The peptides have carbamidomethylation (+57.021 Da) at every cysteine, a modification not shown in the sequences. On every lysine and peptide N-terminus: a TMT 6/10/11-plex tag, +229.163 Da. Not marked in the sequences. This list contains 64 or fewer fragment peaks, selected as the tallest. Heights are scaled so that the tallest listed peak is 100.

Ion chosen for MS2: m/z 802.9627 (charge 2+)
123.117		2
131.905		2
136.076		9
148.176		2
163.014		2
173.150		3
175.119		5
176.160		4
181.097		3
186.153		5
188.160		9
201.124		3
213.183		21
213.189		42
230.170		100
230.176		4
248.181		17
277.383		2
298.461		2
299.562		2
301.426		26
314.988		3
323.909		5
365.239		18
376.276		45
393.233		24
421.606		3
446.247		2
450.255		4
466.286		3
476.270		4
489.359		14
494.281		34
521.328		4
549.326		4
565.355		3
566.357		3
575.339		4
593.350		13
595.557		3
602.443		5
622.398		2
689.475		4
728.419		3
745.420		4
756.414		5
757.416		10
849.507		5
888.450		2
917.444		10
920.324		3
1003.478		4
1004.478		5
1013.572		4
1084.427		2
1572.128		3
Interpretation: YTVYCSLIK
Match confidence: 0.99
Modifications: only the fixed ones
Calculated monoisotopic mass: 1603.9049 Da
Precursor error: +3.7 ppm
Bond coverage: 8 of 8
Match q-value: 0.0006
Protein match: Eukaryotic translation initiation factor 3 subunit M (Eif3m, Q99JX4)
Position in protein: 121-129
Observed mass: 1603.911 Da
Labelled peaks: 230.170 [tag ion] | 376.276 [y1+] | 494.281 [b2+] | 393.233 [b1+] | 365.239 [a1+] | 489.359 [y2+] | 593.350 [b3+] | 136.076 [Imm-Y] | 1004.478 [b6+ 13C] | 849.507 [y5+] | 602.443 [y3+] | 756.414 [b4+] | 1003.478 [b6+] | 689.475 [y4+] | 575.339 [b3-H2O+] | 476.270 [b2-H2O+] | 565.355 [a3+] | 466.286 [a2+] | 728.419 [a4+]

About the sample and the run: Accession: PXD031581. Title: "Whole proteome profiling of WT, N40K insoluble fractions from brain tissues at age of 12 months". The sample comes from Mus musculus. Recorded for this sample: run type: fraction series; material: hippocampus; time: 12 months of age; extract: RIPA-insoluble fraction (8 M urea, 2% SDS); tmt mix: wild type and N40K transgenic; fraction: 32. The digest was prepared with trypsin. MS2 spectra: HCD, acquired on Q Exactive HF.